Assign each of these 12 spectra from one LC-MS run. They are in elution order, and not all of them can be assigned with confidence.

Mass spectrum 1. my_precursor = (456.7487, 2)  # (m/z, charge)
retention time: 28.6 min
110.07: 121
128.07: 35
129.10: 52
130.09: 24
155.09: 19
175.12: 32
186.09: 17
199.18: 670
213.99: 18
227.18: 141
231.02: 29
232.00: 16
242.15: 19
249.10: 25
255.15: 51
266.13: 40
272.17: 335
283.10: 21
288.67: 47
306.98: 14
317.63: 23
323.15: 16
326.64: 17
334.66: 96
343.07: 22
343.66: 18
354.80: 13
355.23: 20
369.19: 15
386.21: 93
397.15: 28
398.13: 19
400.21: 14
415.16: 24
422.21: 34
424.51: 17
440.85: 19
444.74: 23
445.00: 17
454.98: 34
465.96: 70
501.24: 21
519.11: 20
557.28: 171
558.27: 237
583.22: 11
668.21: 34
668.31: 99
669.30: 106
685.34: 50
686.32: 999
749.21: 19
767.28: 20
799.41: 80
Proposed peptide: LIQGN[Deamidated]NPR
Confidence: 98%
Chemical formula: C38H65N13O13
Taxon: Homo sapiens
Measured neutral mass: 911.483 Da
Annotated peaks:
* 175.12 = y(1)
* 186.09 = internal QG
* 199.18 = a(2)
* 227.18 = b(2)
* 242.15 = internal IQ
* 255.15 = y(2)-NH3
* 272.17 = y(2)
* 343.66 = y(6)(2+)
* 355.23 = b(3)
* 369.19 = y(3)-NH3
* 386.21 = y(3)
* 400.21 = y(7)(2+)
* 415.16 = internal QGN[Deamidated]N
* 501.24 = y(4)
* 558.27 = y(5)
* 669.30 = y(6)-NH3
* 686.32 = y(6)
* 799.41 = y(7)

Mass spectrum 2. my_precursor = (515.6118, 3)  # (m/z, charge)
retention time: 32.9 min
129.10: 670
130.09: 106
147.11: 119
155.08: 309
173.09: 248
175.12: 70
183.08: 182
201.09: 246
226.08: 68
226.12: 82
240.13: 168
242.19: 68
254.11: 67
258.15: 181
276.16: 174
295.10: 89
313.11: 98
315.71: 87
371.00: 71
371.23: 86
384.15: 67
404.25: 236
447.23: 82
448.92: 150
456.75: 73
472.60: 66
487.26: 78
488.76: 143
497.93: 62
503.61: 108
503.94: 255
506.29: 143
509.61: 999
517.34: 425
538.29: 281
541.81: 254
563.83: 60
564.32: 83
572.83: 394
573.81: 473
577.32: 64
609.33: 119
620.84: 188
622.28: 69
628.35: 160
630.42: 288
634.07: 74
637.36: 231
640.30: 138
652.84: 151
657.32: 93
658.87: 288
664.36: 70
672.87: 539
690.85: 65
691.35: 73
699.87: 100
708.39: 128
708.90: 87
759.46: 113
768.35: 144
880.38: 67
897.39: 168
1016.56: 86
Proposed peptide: EAAEKEQELLKQ[Deamidated]K
Confidence: 99%
Chemical formula: C66H113N17O25
Taxon: Homo sapiens
Measured neutral mass: 1543.814 Da
Annotated peaks:
* 129.10 = y(1)-H2O
* 130.09 = y(1)-NH3
* 147.11 = y(1)
* 173.09 = a(2)
* 183.08 = b(2)-H2O
* 201.09 = b(2)
* 242.19 = internal LK
* 254.11 = b(3)-H2O
* 258.15 = y(2)-H2O
* 276.16 = y(2)
* 315.71 = y(5)(2+)
* 371.23 = y(6)-H2O(2+)
* 404.25 = y(3)
* 448.92 = y(11)(3+)
* 472.60 = y(12)(3+)
* 509.61 = parent-H2O(3+)
* 517.34 = y(4)
* 563.83 = y(9)-H2O(2+)
* 564.32 = y(9)-NH3(2+)
* 572.83 = y(9)(2+)
* 628.35 = y(10)-H2O(2+)
* 630.42 = y(5)
* 637.36 = y(10)(2+)
* 640.30 = b(6)-H2O
* 664.36 = y(11)-NH3(2+)
* 672.87 = y(11)(2+)
* 690.85 = b(12)-H2O(2+)
* 691.35 = b(12)-NH3(2+)
* 708.39 = y(12)(2+)
* 759.46 = y(6)
* 768.35 = b(7)-H2O
* 897.39 = b(8)-H2O
* 1016.56 = y(8)

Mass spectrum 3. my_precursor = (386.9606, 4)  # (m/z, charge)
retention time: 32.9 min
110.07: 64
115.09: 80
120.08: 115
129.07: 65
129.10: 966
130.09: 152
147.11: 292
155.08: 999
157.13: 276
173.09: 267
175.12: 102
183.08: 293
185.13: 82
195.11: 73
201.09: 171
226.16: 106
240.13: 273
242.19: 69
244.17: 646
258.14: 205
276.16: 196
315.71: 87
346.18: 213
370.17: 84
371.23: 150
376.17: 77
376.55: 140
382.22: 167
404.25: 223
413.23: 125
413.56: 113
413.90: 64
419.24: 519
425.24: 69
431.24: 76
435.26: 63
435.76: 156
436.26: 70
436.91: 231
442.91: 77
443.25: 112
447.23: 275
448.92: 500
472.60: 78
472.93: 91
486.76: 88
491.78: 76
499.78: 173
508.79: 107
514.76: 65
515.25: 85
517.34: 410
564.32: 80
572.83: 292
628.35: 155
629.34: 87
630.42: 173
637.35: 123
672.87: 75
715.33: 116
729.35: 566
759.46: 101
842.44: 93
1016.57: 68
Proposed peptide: EAAEKEQELLKQ[Deamidated]K
Confidence: 99%
Chemical formula: C66H113N17O25
Taxon: Homo sapiens
Measured neutral mass: 1543.813 Da
Annotated peaks:
* 129.10 = y(1)-H2O
* 130.09 = y(1)-NH3
* 147.11 = y(1)
* 173.09 = a(2)
* 183.08 = b(2)-H2O
* 201.09 = b(2)
* 258.14 = y(2)-H2O
* 276.16 = y(2)
* 315.71 = y(5)(2+)
* 371.23 = y(6)-H2O(2+)
* 382.22 = y(9)(3+)
* 404.25 = y(3)
* 425.24 = y(10)(3+)
* 435.26 = y(7)-H2O(2+)
* 435.76 = y(7)-NH3(2+)
* 448.92 = y(11)(3+)
* 472.60 = y(12)(3+)
* 472.93 = y(12)(3+) M+1
* 499.78 = y(8)-H2O(2+)
* 508.79 = y(8)(2+)
* 517.34 = y(4)
* 564.32 = y(9)-NH3(2+)
* 572.83 = y(9)(2+)
* 628.35 = y(10)-H2O(2+)
* 630.42 = y(5)
* 637.35 = y(10)(2+)
* 672.87 = y(11)(2+)
* 759.46 = y(6)
* 1016.57 = y(8)

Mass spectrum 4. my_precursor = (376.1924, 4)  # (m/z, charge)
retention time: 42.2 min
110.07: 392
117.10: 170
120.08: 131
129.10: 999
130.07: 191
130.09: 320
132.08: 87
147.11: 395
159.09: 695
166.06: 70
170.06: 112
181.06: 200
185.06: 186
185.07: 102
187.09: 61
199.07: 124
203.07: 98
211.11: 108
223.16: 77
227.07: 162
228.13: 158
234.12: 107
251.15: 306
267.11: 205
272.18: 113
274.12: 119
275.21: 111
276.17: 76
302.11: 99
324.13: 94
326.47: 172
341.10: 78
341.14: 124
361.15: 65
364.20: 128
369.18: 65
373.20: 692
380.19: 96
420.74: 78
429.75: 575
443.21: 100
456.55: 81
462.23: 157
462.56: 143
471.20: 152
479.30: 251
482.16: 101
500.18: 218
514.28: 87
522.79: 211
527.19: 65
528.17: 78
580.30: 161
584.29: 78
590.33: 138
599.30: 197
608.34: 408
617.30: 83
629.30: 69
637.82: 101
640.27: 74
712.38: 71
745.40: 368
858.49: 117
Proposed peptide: VQN[Deamidated]DWLHEGFKK
Confidence: 99%
Chemical formula: C69H100N18O20
Taxon: Homo sapiens
Measured neutral mass: 1500.740 Da
Annotated peaks:
* 110.07 = imm H
* 120.08 = imm F
* 129.10 = y(1)-H2O
* 130.09 = y(1)-NH3
* 147.11 = y(1)
* 159.09 = imm W
* 211.11 = b(2)-NH3
* 223.16 = internal LH-CO
* 228.13 = b(2)
* 251.15 = internal LH
* 267.11 = internal HE
* 274.12 = internal DW-CO
* 275.21 = y(2)
* 276.17 = internal FK
* 302.11 = internal DW
* 324.13 = internal HEG
* 364.20 = y(6)-H2O(2+)
* 373.20 = y(6)(2+)
* 380.19 = internal LHE
* 420.74 = y(7)-H2O(2+)
* 429.75 = y(7)(2+)
* 471.20 = internal HEGF
* 479.30 = y(4)
* 514.28 = y(8)-NH3(2+)
* 522.79 = y(8)(2+)
* 580.30 = y(9)(2+)
* 590.33 = y(5)-H2O
* 608.34 = y(5)
* 629.30 = y(10)-NH3(2+)
* 637.82 = y(10)(2+)
* 745.40 = y(6)
* 858.49 = y(7)

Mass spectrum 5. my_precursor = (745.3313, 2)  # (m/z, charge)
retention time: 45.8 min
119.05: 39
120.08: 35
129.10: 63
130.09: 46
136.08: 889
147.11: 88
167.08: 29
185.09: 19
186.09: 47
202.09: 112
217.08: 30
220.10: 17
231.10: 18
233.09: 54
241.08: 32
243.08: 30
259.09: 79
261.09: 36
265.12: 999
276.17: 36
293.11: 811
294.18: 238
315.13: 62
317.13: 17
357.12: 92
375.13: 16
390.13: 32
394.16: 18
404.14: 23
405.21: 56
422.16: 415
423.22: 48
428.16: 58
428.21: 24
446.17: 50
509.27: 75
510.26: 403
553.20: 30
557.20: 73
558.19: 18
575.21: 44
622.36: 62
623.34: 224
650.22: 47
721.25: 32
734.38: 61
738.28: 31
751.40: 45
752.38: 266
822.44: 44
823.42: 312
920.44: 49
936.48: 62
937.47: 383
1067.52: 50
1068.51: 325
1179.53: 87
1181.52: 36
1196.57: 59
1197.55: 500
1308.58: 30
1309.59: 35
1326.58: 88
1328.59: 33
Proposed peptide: YEEMNAEISQ[Deamidated]FK
Confidence: 99%
Chemical formula: C65H96N14O24S
Taxon: Homo sapiens
Measured neutral mass: 1488.648 Da
Annotated peaks:
* 120.08 = imm F
* 129.10 = y(1)-H2O
* 130.09 = y(1)-NH3
* 136.08 = imm Y
* 147.11 = y(1)
* 186.09 = internal NA
* 217.08 = internal SQ[Deamidated]
* 231.10 = internal EE-CO
* 233.09 = internal EM-CO
* 241.08 = internal EE-H2O
* 243.08 = internal EM-H2O
* 259.09 = internal EE
* 261.09 = internal EM
* 265.12 = a(2)
* 276.17 = y(2)-H2O
* 293.11 = b(2)
* 294.18 = y(2)
* 315.13 = internal NAE
* 317.13 = internal MNA
* 357.12 = internal EMN-H2O
* 375.13 = internal EMN
* 390.13 = internal EEM
* 394.16 = a(3)
* 404.14 = b(3)-H2O
* 405.21 = y(3)-H2O
* 422.16 = b(3)
* 423.22 = y(3)
* 428.21 = internal NAEI
* 446.17 = internal EMNA
* 510.26 = y(4)
* 553.20 = b(4)
* 623.34 = y(5)
* 650.22 = b(5)-NH3
* 721.25 = b(6)-NH3
* 734.38 = y(6)-H2O
* 738.28 = b(6)
* 752.38 = y(6)
* 823.42 = y(7)
* 920.44 = y(8)-NH3
* 937.47 = y(8)
* 1068.51 = y(9)
* 1179.53 = y(10)-H2O
* 1197.55 = y(10)
* 1308.58 = y(11)-H2O
* 1309.59 = y(11)-H2O M+1
* 1326.58 = y(11)

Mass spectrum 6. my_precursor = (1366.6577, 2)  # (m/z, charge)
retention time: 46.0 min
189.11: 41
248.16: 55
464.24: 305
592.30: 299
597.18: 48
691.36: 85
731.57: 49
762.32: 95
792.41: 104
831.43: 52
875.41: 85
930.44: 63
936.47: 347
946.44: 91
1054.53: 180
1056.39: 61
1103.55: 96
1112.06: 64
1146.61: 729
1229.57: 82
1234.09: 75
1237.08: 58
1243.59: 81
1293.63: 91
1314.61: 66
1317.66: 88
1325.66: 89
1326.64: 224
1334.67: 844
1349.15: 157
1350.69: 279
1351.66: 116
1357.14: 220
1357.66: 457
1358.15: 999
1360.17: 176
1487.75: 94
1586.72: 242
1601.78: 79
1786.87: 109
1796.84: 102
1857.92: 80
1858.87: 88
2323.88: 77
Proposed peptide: SYLM[Oxidation]NHLAGQNHGFPLGSTVQSETK
Confidence: 99%
Chemical formula: C118H182N34O39S
Taxon: Homo sapiens
Measured neutral mass: 2731.301 Da
Annotated peaks:
* 248.16 = y(2)
* 464.24 = y(4)
* 592.30 = y(5)
* 691.36 = y(6)
* 762.32 = b(6)
* 792.41 = y(7)
* 875.41 = b(7)
* 936.47 = y(9)
* 946.44 = b(8)
* 1054.53 = y(20)(2+)
* 1146.61 = y(11)
* 1234.09 = b(23)-H2O(2+)
* 1314.61 = y(24)-NH3(2+)
* 1334.67 = parent-CH4SO(2+)
* 1350.69 = y(13)
* 1357.66 = parent-H2O(2+)
* 1358.15 = parent-NH3(2+)
* 1487.75 = y(14)
* 1586.72 = b(14)
* 1601.78 = y(15)
* 1786.87 = y(17)
* 1796.84 = b(16)
* 1857.92 = y(18)

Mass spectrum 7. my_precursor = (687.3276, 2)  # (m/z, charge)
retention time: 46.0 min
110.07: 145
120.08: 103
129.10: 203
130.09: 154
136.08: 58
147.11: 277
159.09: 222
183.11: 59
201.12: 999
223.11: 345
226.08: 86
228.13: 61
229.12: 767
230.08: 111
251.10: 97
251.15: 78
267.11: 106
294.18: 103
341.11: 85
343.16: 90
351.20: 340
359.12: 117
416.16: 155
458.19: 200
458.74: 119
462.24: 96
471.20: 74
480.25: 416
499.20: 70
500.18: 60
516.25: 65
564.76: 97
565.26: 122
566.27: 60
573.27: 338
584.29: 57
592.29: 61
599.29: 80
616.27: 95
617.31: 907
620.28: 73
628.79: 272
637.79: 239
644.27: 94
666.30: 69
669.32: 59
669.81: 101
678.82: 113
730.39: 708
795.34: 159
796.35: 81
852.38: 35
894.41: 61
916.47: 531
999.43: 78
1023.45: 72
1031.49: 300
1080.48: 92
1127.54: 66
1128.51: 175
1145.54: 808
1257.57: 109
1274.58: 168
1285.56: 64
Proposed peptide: VQ[Deamidated]NDWLHEGFK
Confidence: 99%
Chemical formula: C63H88N16O19
Taxon: Homo sapiens
Measured neutral mass: 1372.641 Da
Annotated peaks:
* 110.07 = imm H
* 120.08 = imm F
* 129.10 = y(1)-H2O
* 130.09 = y(1)-NH3
* 147.11 = y(1)
* 159.09 = imm W
* 201.12 = a(2)
* 229.12 = b(2)
* 230.08 = internal ND
* 251.15 = internal LH
* 267.11 = internal HE
* 294.18 = y(2)
* 343.16 = b(3)
* 351.20 = y(3)
* 359.12 = internal Q[Deamidated]ND
* 416.16 = internal NDW
* 458.19 = b(4)
* 458.74 = y(7)(2+)
* 462.24 = y(4)-H2O
* 471.20 = internal HEGF
* 480.25 = y(4)
* 516.25 = y(8)(2+)
* 564.76 = y(9)-NH3(2+)
* 573.27 = y(9)(2+)
* 599.29 = y(5)-H2O
* 616.27 = a(5)
* 617.31 = y(5)
* 628.79 = y(10)-H2O(2+)
* 637.79 = y(10)(2+)
* 644.27 = b(5)
* 678.82 = parent-NH3(2+)
* 730.39 = y(6)
* 894.41 = b(7)
* 916.47 = y(7)
* 1023.45 = b(8)
* 1031.49 = y(8)
* 1080.48 = b(9)
* 1127.54 = y(9)-H2O
* 1128.51 = y(9)-NH3
* 1145.54 = y(9)
* 1274.58 = y(10)

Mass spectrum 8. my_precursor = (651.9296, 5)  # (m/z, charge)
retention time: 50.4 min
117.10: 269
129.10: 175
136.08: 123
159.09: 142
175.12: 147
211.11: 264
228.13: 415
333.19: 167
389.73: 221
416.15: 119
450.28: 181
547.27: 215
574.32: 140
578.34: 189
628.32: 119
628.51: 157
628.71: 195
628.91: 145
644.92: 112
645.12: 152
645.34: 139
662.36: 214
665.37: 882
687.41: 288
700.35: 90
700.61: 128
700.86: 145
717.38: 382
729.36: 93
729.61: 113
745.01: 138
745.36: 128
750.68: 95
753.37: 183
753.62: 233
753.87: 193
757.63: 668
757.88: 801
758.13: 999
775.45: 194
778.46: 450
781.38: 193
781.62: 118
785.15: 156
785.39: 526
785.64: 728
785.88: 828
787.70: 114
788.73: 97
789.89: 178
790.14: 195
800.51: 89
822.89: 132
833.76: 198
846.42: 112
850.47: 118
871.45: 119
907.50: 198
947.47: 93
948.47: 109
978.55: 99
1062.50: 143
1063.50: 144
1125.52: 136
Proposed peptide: VQNDWLHEGFKKKYEEMNAEISQFKR selected as M+1
Confidence: 90%
Chemical formula: C146H220N40O43S
Taxon: Homo sapiens
Measured neutral mass: 3254.612 Da (M+1 peak)
Annotated peaks:
* 136.08 = imm Y
* 159.09 = imm W
* 175.12 = y(1)
* 211.11 = b(2)-NH3
* 228.13 = b(2)
* 333.19 = y(5)(2+)
* 389.73 = y(6)(2+)
* 416.15 = internal NDW
* 450.28 = y(3)
* 578.34 = y(4)
* 665.37 = y(5)
* 778.46 = y(6)
* 822.89 = y(13)(2+)
* 833.76 = y(20)(3+)
* 871.45 = y(21)(3+)
* 907.50 = y(7)
* 978.55 = y(8)
Looks chimeric with: PNHTLVLLDTEGLGDVEK/3 at m/z 650.68, with y(5) 547.27, b(6) 662.36, y(7) 717.38, b(7) 775.45, y(8) 846.42, y(9) 947.47, y(10) 1062.50

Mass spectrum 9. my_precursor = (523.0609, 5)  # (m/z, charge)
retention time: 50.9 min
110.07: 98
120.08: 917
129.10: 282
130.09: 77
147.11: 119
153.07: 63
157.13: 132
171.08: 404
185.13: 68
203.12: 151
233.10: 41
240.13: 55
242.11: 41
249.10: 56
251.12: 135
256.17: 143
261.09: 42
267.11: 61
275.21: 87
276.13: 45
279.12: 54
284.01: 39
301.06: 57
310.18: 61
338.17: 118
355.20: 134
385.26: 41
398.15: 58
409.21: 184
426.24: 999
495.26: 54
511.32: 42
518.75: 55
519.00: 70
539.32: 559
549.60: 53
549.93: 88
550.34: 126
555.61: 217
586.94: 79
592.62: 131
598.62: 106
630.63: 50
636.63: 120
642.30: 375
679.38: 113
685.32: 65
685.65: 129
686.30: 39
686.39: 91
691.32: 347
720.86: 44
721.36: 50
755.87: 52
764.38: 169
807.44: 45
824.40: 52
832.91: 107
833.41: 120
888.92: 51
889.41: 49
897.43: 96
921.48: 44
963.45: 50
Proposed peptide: [Acetyl]-EAIAIFMEHSFKDENQEFQKK
Confidence: 90%
Chemical formula: C117H175N29O37S
Taxon: Homo sapiens
Measured neutral mass: 2610.268 Da
Annotated peaks:
* 110.07 = imm H
* 120.08 = imm F
* 129.10 = y(1)-H2O
* 130.09 = y(1)-NH3
* 147.11 = y(1)
* 157.13 = internal AI-CO
* 185.13 = internal AI
* 233.10 = internal ME-CO
* 249.10 = internal EH-H2O
* 251.12 = internal FM-CO
* 256.17 = internal AIA
* 261.09 = internal ME
* 267.11 = internal EH
* 275.21 = y(2)
* 276.13 = internal FQ
* 279.12 = internal FM
* 338.17 = b(3)-H2O
* 385.26 = y(3)-H2O
* 398.15 = internal MEH
* 409.21 = b(4)-H2O
* 550.34 = y(4)
* 555.61 = y(13)(3+)
* 598.62 = y(14)(3+)
* 642.30 = y(15)(3+)
* 679.38 = y(5)
* 691.32 = y(16)(3+)
* 720.86 = y(11)(2+)
* 721.36 = y(11)(2+) M+1
* 755.87 = y(12)-NH3(2+)
* 764.38 = y(12)(2+)
* 807.44 = y(6)
* 824.40 = y(13)-NH3(2+)
* 832.91 = y(13)(2+)
* 833.41 = y(13)(2+) M+1
* 888.92 = y(14)-NH3(2+)
* 897.43 = y(14)(2+)
* 921.48 = y(7)

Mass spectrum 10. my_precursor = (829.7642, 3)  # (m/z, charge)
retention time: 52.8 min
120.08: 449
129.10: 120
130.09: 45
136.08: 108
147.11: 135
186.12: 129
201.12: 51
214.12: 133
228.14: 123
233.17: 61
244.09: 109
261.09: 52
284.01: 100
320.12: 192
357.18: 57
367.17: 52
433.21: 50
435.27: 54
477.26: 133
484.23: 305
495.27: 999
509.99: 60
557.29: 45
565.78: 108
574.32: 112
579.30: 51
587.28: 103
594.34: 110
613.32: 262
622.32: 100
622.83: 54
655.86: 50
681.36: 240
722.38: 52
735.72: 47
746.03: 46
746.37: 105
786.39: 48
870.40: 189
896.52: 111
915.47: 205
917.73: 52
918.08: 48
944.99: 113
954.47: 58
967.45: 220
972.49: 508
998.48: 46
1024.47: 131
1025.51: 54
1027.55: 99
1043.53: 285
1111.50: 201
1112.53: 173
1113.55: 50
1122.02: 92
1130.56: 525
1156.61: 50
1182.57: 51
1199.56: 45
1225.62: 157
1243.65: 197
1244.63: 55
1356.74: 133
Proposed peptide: [Acetyl]-LNELSKGLMESISAGSFSVPGGHK
Confidence: 75%
Lower-ranked matches: LNELSK[Acetyl]GLMESISAGSFSVPGGHK - 15%
Too few site-determining ions to place the modification firmly.
Taxon: Homo sapiens
Measured neutral mass: 2486.271 Da
Annotated peaks, taking the likeliest candidate:
* 120.08 = imm F
* 129.10 = y(1)-H2O
* 130.09 = y(1)-NH3
* 147.11 = y(1)
* 186.12 = internal KG
* 201.12 = internal LS
* 244.09 = internal NE
* 261.09 = internal ME
* 357.18 = internal NEL
* 495.27 = y(5)
* 565.78 = y(12)(2+)
* 579.30 = b(10)(2+)
* 594.34 = y(6)
* 613.32 = y(13)-H2O(2+)
* 622.32 = y(13)(2+)
* 681.36 = y(7)
* 915.47 = y(9)
* 944.99 = y(19)(2+)
* 954.47 = y(10)-H2O
* 972.49 = y(10)
* 1025.51 = y(11)-H2O
* 1043.53 = y(11)
* 1113.55 = y(12)-NH3
* 1130.56 = y(12)
* 1225.62 = y(13)-H2O
* 1243.65 = y(13)
* 1244.63 = b(11)

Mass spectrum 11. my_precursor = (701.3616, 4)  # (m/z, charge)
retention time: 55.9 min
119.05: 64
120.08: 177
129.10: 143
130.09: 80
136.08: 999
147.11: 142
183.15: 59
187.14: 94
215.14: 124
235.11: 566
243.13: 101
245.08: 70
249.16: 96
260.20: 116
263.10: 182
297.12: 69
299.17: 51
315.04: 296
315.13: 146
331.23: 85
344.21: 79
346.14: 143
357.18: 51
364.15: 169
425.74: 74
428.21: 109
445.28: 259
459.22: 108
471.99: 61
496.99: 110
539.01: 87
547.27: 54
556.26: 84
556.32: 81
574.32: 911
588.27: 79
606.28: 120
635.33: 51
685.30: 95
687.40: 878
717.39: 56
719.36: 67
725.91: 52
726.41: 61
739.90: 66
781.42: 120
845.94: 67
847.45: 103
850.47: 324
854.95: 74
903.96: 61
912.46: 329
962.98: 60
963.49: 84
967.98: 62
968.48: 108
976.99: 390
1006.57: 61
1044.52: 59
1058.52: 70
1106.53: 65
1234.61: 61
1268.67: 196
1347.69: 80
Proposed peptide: DFTLELKLNGHPITEDEYLENALK
Confidence: 99%
Chemical formula: C126H196N30O42
Taxon: Homo sapiens
Measured neutral mass: 2801.417 Da
Annotated peaks:
* 120.08 = imm F
* 129.10 = y(1)-H2O
* 130.09 = y(1)-NH3
* 136.08 = imm Y
* 147.11 = y(1)
* 187.14 = internal TL-CO
* 215.14 = internal TL
* 235.11 = a(2)
* 243.13 = internal LE
* 245.08 = internal ED
* 260.20 = y(2)
* 263.10 = b(2)
* 297.12 = internal ENA-H2O
* 299.17 = internal NAL
* 315.13 = internal ENA
* 331.23 = y(3)
* 344.21 = y(6)(2+)
* 346.14 = b(3)-H2O
* 357.18 = internal LEN
* 364.15 = b(3)
* 425.74 = y(7)(2+)
* 445.28 = y(4)
* 459.22 = b(4)-H2O
* 556.32 = y(5)-H2O
* 574.32 = y(5)
* 588.27 = b(5)-H2O
* 606.28 = b(5)
* 685.30 = internal PITEDE
* 687.40 = y(6)
* 719.36 = b(6)
* 739.90 = b(13)(2+)
* 781.42 = b(14)-H2O(2+)
* 845.94 = b(15)-H2O(2+)
* 850.47 = y(7)
* 854.95 = b(15)(2+)
* 903.96 = b(16)-NH3(2+)
* 912.46 = b(16)(2+)
* 967.98 = b(17)-H2O(2+)
* 968.48 = b(17)-NH3(2+)
* 976.99 = b(17)(2+)
* 1058.52 = b(18)(2+)
* 1268.67 = b(11)

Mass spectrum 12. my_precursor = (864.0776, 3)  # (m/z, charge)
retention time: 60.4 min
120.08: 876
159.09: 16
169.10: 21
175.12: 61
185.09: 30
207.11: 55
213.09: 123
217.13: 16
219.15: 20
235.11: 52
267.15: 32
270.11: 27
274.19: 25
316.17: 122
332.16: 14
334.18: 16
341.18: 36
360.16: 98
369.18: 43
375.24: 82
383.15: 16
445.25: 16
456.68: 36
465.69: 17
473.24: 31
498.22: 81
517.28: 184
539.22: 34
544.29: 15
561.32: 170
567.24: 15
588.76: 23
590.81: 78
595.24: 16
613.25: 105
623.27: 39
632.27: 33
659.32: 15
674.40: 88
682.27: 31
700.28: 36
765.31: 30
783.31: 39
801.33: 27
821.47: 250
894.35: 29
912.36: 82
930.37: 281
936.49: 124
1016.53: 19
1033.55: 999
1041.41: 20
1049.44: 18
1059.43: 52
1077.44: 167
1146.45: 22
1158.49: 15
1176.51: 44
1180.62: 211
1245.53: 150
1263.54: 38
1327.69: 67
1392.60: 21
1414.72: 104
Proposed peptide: PDGVEDSTEFVSFFPDFLWTVR
Confidence: 99%
Chemical formula: C122H168N26O37
Taxon: Homo sapiens
Measured neutral mass: 2589.211 Da
Annotated peaks:
* 120.08 = imm F
* 159.09 = imm W
* 175.12 = y(1)
* 185.09 = a(2)
* 207.11 = internal SF-CO
* 213.09 = b(2)
* 235.11 = internal SF
* 270.11 = b(3)
* 274.19 = y(2)
* 316.17 = internal FVS-H2O
* 334.18 = internal FVS
* 341.18 = a(4)
* 360.16 = internal FPD
* 369.18 = b(4)
* 375.24 = y(3)
* 473.24 = internal PDFL
* 498.22 = b(5)
* 517.28 = y(8)(2+)
* 544.29 = y(4)-NH3
* 561.32 = y(4)
* 590.81 = y(9)(2+)
* 595.24 = b(6)-H2O
* 613.25 = b(6)
* 659.32 = internal PDFLW
* 674.40 = y(5)
* 682.27 = b(7)-H2O
* 700.28 = b(7)
* 783.31 = b(8)-H2O
* 801.33 = b(8)
* 821.47 = y(6)
* 912.36 = b(9)-H2O
* 930.37 = b(9)
* 936.49 = y(7)
* 1016.53 = y(8)-NH3
* 1033.55 = y(8)
* 1049.44 = a(10)
* 1059.43 = b(10)-H2O
* 1077.44 = b(10)
* 1158.49 = b(11)-H2O
* 1176.51 = b(11)
* 1180.62 = y(9)
* 1245.53 = b(12)-H2O
* 1263.54 = b(12)
* 1327.69 = y(10)
* 1392.60 = b(13)-H2O
* 1414.72 = y(11)

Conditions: The sample comes from Homo sapiens. Enzyme used for proteolysis: trypsin. Acquired with HCD fragmentation.